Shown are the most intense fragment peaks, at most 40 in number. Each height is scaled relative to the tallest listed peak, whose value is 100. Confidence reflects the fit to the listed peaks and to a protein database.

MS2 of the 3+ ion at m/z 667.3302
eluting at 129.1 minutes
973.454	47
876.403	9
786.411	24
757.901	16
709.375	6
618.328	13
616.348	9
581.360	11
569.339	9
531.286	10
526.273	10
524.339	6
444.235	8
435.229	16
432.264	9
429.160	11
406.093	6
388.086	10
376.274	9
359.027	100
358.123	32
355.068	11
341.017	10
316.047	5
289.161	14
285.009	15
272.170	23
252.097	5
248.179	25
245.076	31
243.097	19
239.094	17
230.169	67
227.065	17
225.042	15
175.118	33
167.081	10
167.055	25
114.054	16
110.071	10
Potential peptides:
1. [Acetyl]-AEDAGPSK[TMT6plex]PSEELENR [0.99]
Molecular formula: C80[13C]4H135N22[15N]O33 | Theoretical neutral mass: 1998.9697 Da | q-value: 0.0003 | Protein: Cilia- and flagella-associated protein 58 central coiled coil domain-containing protein (CHLRE_13g584400v5, A8HUA7) | Species: Chlamydomonas reinhardtii | Observed mass: 1998.969 Da
Interpreted peaks:
y(1): 175.118
y(2): 289.161
y(4): 531.286
y(7): 876.403
y(8): 973.454
y(10)^2: 709.375
y(11)^2: 757.901
y(12)^2: 786.411
b(1): 114.054
b(2): 243.097
b(3): 358.123
b(4): 429.160
whole tag: 230.169

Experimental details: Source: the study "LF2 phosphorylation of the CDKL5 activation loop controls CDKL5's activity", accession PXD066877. The origin of the sample is Chlamydomonas reinhardtii. The sample: method: TMT 6-plex, Q Exactive Plus. The digestion used trypsin. Fragmentation type: HCD.